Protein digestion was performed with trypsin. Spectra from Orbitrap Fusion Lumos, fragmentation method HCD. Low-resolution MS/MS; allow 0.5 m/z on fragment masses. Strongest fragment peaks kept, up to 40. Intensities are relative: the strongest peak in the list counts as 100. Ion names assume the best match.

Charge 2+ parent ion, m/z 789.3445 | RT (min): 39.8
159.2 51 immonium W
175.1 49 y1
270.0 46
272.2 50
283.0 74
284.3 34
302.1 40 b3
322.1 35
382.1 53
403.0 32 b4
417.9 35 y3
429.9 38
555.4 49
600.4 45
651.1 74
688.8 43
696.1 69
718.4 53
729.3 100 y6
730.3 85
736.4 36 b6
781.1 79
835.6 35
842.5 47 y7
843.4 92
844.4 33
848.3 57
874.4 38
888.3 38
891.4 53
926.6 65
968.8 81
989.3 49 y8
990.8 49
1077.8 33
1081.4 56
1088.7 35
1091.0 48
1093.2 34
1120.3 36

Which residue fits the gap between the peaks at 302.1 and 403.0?
The peaks are 100.9 apart, matching threonine (T) with residue mass 101.0.

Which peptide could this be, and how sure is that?
- GEDTWM(+15.99)LPDVNER [99%]

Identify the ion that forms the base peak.
m/z 729.3: y6, the last 6 residues (PDVNER), charge 1+.

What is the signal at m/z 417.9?
m/z 417.9 is labelled y3, which refers to the last 3 residues (NER), charge 1+.

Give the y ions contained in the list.
y1, y3, y6, y7 and y8.